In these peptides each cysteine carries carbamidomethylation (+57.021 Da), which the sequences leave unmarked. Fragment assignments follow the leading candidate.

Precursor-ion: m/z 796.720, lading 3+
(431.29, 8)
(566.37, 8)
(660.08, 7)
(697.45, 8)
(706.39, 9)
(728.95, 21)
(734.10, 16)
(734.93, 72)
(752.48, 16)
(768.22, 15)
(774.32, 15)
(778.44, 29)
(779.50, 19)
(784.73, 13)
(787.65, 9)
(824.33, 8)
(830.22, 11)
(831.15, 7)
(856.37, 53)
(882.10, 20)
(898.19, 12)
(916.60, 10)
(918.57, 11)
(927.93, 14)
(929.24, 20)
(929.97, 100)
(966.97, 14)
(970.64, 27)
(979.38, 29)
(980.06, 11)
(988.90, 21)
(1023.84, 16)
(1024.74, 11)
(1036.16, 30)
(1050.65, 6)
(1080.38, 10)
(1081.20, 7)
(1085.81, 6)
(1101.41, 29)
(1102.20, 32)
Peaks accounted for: 856.37 -> y15 2+, 929.97 -> y16 2+, 979.38 -> y17 2+, 1036.16 -> y18 2+, 1085.81 -> y19 2+, 431.29 -> b4, 774.32 -> b7, 918.57 -> b9, 970.64 -> y17-H2O 2+, 927.93 -> b16-H2O 2+
Proposed peptides:
#1 FAVLVFPGSNCDRDM(ox)FNAAIK (0.90)
Chemical formula: C106H162N28O31S2
Monoisotopic mass: 2387.1402 Da
Share of listed intensity explained: 38%
Cleavages seen: 7 of 20
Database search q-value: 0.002
Taxon: Staphylococcus aureus
Neutral mass: 2387.138 Da

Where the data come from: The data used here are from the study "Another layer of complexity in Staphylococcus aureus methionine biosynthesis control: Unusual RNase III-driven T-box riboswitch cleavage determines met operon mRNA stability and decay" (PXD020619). The sample is from Staphylococcus aureus subsp. aureus str. Newman. Sample conditions: strain: Newman; material: cells; medium: chemically defined medium without methionine; treatment: methionine addition after methionine deprivation; dose: 10 mM methionine. Cleaved with trypsin. Fragment masses are of low resolution, good to about 0.5 m/z.